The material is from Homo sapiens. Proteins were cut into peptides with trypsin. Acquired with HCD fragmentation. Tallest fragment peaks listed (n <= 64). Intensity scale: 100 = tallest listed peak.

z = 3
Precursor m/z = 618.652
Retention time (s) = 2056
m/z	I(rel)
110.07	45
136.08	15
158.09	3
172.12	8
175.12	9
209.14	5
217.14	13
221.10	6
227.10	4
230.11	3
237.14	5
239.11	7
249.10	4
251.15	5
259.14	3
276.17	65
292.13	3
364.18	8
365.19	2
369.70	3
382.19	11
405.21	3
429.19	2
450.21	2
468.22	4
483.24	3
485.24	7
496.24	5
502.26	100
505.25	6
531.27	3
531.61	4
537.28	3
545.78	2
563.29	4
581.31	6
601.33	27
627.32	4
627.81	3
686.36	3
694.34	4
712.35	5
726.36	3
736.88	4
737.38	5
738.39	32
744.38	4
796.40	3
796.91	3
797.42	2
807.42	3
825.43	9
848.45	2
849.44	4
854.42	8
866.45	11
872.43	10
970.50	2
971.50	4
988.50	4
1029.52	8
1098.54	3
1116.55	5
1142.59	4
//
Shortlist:
#1 MLHTTQLYQHVPETR: 0.99
PTMs: none; Molecular formula: C81H128N24O24S; Calculated mass: 1852.9254 Da; Explained intensity: 85%; Bond coverage: 12 of 14; Protein match: Histone deacetylase 11 (HDAC11, Q96DB2)
What each peak is:
175.12,y1
276.17,y2
405.21,y3
502.26,y4
601.33,y5
738.39,y6
369.70,y6++
866.45,y7
1029.52,y8
1142.59,y9
686.36,y11++
736.88,y12++
537.28,y13+++
382.19,b3
483.24,b4
712.35,b6
825.43,b7
988.50,b8
1116.55,b9
158.09,y1-NH3
259.14,y2-NH3
485.24,y4-NH3
848.45,y7-H2O
563.29,y9-NH3++
796.40,y13-H2O++
796.91,y13-NH3++
364.18,b3-H2O
694.34,b6-H2O
807.42,b7-H2O
970.50,b8-H2O
1098.54,b9-H2O
217.14,a2
209.14,internal HV-CO
221.10,internal HT-H2O
227.10,internal PE
230.11,internal TQ
237.14,internal HV
239.11,internal HT
251.15,internal LH
292.13,internal YQ
429.19,internal YQH
468.22,internal HTTQ
110.07,immonium H
136.08,immonium Y
737.38,y12++ iso1